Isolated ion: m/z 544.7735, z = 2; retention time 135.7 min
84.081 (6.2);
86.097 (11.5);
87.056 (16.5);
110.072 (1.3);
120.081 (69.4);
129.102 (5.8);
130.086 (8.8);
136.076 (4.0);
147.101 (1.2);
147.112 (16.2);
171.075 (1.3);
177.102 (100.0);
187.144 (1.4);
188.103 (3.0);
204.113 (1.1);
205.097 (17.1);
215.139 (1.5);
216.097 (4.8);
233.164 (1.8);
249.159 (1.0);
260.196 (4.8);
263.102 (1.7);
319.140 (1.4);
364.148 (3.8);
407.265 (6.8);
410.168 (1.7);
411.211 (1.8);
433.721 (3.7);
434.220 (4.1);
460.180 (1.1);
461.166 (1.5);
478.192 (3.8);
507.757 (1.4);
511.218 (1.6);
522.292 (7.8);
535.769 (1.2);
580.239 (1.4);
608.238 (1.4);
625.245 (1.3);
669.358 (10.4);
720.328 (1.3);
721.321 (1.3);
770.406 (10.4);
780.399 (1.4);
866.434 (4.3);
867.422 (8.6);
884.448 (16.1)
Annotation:
ion	m/z
y1	147.112
y2	260.196
y3	407.265
y4	522.292
y5	669.358
y6	770.406
y7	884.448
b2	205.097
b3	319.140
y1-18	129.102
y1-17	130.086
y7-18	866.434
y7-17	867.422
y7-18^2+	433.721
y7-17^2+	434.220
a2	177.102
prec-18^2+	535.769
internal NT-28	188.103
internal NT	216.097
internal FD	263.102
internal TFD	364.148
internal FDF	410.168
internal NTFD	478.192
internal TFDF	511.218
immonium K-17	84.081
immonium L/I	86.097
immonium N	87.056
immonium F	120.081
Suggested sequence: GFNTFDFIK [99%]
Chemical formula: C53H73N11O14; Calculated monoisotopic mass: 1087.5338 Da; Intensity explained: 92%; Bonds covered: 7 of 8; From protein: U5 small nuclear ribonucleoprotein 200 kDa helicase (SNRNP200, O75643); Residues: 311-319; Taxon: Homo sapiens; Observed mass: 1087.532 Da; Order taken from the database: G1-F2

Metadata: The biological source of the sample is Homo sapiens. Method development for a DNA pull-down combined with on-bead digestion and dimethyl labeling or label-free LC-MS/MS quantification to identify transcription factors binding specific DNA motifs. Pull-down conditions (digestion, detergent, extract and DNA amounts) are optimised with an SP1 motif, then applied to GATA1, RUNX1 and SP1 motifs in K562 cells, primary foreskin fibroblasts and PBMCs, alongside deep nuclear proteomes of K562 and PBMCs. Recorded for this sample: strain: K562; treatment: none (nuclear proteome); extract: nuclear extract, FASP digest; method: label-free, SAX fractionation; fraction: SAX pH 5. For these spectra the fragmentation method was HCD.